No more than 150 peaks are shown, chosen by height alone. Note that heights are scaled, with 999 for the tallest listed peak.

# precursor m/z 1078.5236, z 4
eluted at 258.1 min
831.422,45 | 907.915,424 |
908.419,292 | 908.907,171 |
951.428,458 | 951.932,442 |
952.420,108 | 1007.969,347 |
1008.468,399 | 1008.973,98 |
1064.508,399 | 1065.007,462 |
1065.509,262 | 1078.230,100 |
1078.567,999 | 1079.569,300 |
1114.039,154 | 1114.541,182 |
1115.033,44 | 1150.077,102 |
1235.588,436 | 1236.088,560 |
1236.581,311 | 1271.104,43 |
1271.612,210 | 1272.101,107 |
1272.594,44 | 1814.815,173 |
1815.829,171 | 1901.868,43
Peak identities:
907.915 → y15++
908.419 → y15++ iso1
951.428 → y16++
951.932 → y16++ iso1
1007.969 → y17++
1008.468 → y17++ iso1
1008.973 → y17++ iso2
1064.508 → y18++
1065.007 → y18++ iso1
1065.509 → y18++ iso2
1114.039 → y19++
1114.541 → y19++ iso1
1115.033 → y19++ iso2
1235.588 → y22++
1236.088 → y22++ iso1
1236.581 → y22++ iso2
1271.104 → y23++
1814.815 → y15
1815.829 → y15 iso1
Possible identities:
1) VKTLDDAVQQC(+57.02)AELAQAGDAVLLSPAC(+57.02)ASLDMFKNFEER (confidence 0.60)
Measured neutral mass: 4310.065 Da

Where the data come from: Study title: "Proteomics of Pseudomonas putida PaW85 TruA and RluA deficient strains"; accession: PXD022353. Sample from Pseudomonas putida KT2440. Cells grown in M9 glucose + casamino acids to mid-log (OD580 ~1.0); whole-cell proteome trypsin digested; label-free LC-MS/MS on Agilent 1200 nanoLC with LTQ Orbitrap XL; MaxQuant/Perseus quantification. Recorded for this sample: strain: PaW85 (KT2440 isogenic); material: whole cells; genotype: truA deletion; medium: M9 glucose + casamino acids; time: mid-log phase. Digestion was done with trypsin. The instrument used was LTQ Orbitrap XL.